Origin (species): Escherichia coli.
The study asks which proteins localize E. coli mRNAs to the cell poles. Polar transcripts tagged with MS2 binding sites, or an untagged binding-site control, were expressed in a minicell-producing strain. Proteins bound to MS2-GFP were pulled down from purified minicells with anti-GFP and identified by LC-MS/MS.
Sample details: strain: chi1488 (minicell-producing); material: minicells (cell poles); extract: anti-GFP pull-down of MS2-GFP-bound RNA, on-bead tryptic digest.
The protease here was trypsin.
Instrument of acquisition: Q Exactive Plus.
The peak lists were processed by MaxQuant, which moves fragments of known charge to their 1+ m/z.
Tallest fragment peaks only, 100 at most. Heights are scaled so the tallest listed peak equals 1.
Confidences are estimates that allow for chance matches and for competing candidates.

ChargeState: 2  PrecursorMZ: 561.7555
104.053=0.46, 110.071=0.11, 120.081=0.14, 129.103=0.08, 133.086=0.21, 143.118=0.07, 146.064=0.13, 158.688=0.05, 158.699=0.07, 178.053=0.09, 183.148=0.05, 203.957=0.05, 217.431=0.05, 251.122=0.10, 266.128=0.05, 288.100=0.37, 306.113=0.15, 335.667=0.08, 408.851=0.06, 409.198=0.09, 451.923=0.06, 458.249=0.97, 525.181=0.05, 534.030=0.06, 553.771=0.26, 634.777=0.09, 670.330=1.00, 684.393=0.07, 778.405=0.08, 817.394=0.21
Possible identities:
#1 SSMFPDPWR | 0.90
Mods: none | Molecular formula: C51H71N13O14S | Calculated mass: 1121.4964 Da | Share of listed intensity explained: 65% | Bond coverage: 3 of 8 | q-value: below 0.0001
Marked peaks:
| m/z | ion |
|---|---|
| 458.25 | y_3 |
| 670.33 | y_5 |
| 335.67 | y_5^2 |
| 817.39 | y_6 |
| 409.20 | y_6^2 |
| 306.11 | b_3 |
| 288.10 | b_3-H2O |
| 104.05 | imm. M |
| 120.08 | imm. F |